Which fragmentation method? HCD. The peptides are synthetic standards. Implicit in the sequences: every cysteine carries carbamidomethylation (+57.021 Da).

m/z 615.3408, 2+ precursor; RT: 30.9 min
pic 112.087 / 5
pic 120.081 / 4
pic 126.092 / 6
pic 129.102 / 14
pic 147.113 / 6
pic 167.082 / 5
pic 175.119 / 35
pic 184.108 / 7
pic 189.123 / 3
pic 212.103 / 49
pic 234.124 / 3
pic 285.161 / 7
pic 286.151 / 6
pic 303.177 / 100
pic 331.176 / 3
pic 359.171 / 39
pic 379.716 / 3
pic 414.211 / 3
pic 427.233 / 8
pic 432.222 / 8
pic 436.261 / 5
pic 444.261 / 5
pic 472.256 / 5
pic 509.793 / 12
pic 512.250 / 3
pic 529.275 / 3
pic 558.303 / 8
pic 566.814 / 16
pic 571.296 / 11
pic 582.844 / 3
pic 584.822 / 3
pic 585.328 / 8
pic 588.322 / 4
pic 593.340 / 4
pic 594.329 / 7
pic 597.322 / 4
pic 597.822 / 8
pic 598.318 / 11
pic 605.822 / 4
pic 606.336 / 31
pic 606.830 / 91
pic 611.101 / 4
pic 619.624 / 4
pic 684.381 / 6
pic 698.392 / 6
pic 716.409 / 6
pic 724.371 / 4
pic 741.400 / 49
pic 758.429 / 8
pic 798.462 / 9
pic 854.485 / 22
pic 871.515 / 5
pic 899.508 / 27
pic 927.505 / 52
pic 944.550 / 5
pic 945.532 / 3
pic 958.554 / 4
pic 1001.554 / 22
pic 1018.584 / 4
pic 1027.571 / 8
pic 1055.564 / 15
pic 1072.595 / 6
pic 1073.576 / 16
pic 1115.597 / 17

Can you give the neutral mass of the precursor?
With 1.00728 as the proton mass, (m/z − 1.00728) × 2 = 1228.667 Da.

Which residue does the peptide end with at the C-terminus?
Arginine [R].

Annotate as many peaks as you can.
175.119  y1
303.177  y2
432.222  y3
588.322  y4
758.429  y6
379.716  y6 2+
871.515  y7
436.261  y7 2+
1018.584  y8
509.793  y8 2+
566.814  y9 2+
212.103  b2
359.171  b3
472.256  b4
529.275  b5
798.462  b7
927.505  b8
1055.564  b9
286.151  y2-NH3
414.211  y3-H2O
571.296  y4-NH3
684.381  y5-NH3
741.400  y6-NH3
854.485  y7-NH3
1001.554  y8-NH3
1115.597  y9-NH3
558.303  y9-NH3 2+
512.250  b5-NH3
184.108  a2
331.176  a3
444.261  a4
899.508  a8
1027.571  a9
606.336  p-H2O 2+
606.830  p-NH3 2+
112.087  imm(R-NH3)
120.081  imm(F)

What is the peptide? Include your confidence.
PNFLGIREQR
Match probability: 99%

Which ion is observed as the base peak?
Assignment for m/z 303.177: y2, i.e. the last 2 residues (QR), charge 1+.

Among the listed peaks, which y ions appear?
y1, y2, y3, y4, y6, y7, y8 and y9.